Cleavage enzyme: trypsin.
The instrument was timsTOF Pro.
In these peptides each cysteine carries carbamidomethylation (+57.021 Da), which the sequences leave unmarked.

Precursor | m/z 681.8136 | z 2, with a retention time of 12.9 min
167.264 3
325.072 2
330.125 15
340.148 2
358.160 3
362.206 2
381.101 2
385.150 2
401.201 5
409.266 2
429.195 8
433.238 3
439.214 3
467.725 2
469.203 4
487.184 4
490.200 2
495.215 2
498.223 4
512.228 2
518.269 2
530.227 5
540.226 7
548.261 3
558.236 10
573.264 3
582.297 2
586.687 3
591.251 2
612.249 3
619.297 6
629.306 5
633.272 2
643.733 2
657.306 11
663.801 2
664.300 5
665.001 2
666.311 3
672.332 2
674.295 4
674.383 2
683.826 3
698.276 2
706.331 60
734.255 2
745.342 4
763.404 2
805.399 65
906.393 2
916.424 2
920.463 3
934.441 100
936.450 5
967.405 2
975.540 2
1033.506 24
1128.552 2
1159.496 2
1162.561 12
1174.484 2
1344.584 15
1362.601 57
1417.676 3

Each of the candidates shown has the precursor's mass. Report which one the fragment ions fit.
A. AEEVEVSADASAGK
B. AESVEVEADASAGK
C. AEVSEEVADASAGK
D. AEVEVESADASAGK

(A)

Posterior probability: 0.99
Ions assigned: y10 = 934.44 | y9 = 805.40 | y8 = 706.33 | y11 = 1033.51 | b3 = 330.13 | y12 = 1162.56 | b6 = 657.31 | b5 = 558.24 | b4 = 429.20 | b5-H2O = 540.23 | y7 = 619.30 | a4 = 401.20 | a6 = 629.31 | y5 = 433.24 | y6 = 548.26 | internal EEV = 358.16 | y12-NH3(2+) = 573.26 | y10-H2O = 916.42 | y10(2+) = 467.73 | b12 = 1159.50 | y4 = 362.21 | internal EEV-H2O = 340.15